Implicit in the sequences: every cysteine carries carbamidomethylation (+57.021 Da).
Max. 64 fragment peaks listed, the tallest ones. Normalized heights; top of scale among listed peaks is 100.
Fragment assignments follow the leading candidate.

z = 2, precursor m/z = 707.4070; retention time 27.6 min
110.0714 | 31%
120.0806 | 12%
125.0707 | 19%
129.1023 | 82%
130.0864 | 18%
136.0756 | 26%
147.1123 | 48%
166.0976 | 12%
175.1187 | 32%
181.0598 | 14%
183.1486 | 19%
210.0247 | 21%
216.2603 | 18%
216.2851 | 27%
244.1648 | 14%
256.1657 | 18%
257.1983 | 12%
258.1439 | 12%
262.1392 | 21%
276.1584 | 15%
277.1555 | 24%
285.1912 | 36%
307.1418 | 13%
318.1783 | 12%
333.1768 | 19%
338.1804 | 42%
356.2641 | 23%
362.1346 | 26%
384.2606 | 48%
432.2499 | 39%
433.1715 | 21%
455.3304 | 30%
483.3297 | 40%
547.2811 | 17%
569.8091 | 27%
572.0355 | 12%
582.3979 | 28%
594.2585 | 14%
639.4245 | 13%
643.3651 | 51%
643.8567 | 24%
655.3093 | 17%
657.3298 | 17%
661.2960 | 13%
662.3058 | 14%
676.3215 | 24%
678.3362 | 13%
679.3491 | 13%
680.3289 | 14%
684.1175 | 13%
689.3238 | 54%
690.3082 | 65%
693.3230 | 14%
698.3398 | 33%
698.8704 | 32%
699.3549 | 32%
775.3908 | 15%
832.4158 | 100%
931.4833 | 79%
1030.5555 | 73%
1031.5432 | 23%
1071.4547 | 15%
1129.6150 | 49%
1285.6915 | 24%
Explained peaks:
- 147.1123: y1
- 276.1584: y2
- 432.2499: y3
- 547.2811: y4
- 676.3215: y5
- 775.3908: y6
- 832.4158: y7
- 931.4833: y8
- 1030.5555: y9
- 1129.6150: y10
- 1285.6915: y12
- 643.3651: y12^2+
- 285.1912: b3
- 384.2606: b4
- 483.3297: b5
- 582.3979: b6
- 639.4245: b7
- 129.1023: y1-H2O
- 130.0864: y1-NH3
- 258.1439: y2-H2O
- 257.1983: a3
- 356.2641: a4
- 455.3304: a5
- 256.1657: int(GVV)
Proposed peptides:
1. KGVVVVGVEDREK, very strong
Modifications: none
Error: +0.5 ppm
Matched intensity: 50%
Bond coverage: 11 of 12
Observed mass: 1412.799 Da
Residues whose order the peaks leave open: G2-V3

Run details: Sample from Mus musculus. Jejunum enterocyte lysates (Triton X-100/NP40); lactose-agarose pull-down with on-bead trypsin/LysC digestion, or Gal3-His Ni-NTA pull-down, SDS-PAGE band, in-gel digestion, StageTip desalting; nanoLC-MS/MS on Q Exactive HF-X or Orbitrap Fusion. Conditions of this sample: strain: C57BL/6; material: jejunum enterocytes. The enzyme used for digestion was trypsin. The method of fragmentation was HCD.